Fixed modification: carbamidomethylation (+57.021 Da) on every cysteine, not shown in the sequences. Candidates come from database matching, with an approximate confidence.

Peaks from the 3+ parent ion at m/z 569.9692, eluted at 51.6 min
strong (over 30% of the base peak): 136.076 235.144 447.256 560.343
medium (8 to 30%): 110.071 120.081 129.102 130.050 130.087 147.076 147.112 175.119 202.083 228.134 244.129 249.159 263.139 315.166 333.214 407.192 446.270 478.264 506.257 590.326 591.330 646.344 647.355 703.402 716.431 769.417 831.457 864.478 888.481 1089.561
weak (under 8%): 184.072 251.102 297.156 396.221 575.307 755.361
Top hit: VYSGVLNSGDGVINSVK (confidence 0.99)
PTMs: none
Elemental formula: C74H122N20O26
Calculated mass: 1706.8839 Da
Mass error: +1.1 ppm
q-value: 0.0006
Neutral mass: 1706.886 Da
Order taken from the database: V1-Y2, S3-G4, N7-S8, G11-V12, S15-V16
Peak assignments: 136.08 immonium Y | 560.34 y5+ | 235.14 a2+ | 447.26 y4+ | 716.43 y7+ | 129.10 y1-H2O+ | 244.13 internal-SGV | 888.48 y9+ | 147.11 y1+ | 831.46 y8+ | 263.14 b2+ | 407.19 b4+ | 228.13 internal-LN | 506.26 b5+ | 333.21 y3+ | 202.08 internal-NS | 315.17 internal-LNS | 130.09 y1-NH3+ | 478.26 a5+ | 1089.56 y11+ | 251.10 internal-YS | 184.07 internal-NS-H2O | 297.16 internal-LNS-H2O

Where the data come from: Peptides were generated by digestion with trypsin.